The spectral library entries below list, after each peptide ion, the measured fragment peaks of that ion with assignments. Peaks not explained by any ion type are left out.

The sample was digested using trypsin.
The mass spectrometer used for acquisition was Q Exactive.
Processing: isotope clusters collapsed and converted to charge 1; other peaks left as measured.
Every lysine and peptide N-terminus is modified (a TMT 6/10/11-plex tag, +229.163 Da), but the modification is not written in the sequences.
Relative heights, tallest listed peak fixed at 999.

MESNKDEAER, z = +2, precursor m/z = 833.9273
> peak(157.109, 29) = y1-18
> peak(158.093, 50) = y1-17
> peak(175.119, 409) = y1
> peak(230.170, 427) = tag ion
> peak(287.135, 33) = y2-17
> peak(333.216, 38) = a1
> peak(361.210, 57) = b1
> peak(375.198, 133) = y3
> peak(486.231, 35) = y4-18
> peak(504.241, 390) = y4
> peak(682.350, 61) = b8(2+)
> peak(746.872, 39) = b9(2+)
> peak(824.922, 34) = precursor-18(2+)
> peak(1163.613, 421) = b6
> peak(1292.655, 202) = b7
> peak(1306.640, 30) = y9
> peak(1363.689, 28) = b8
> peak(1666.845, 999) = precursor
How sure: 0.98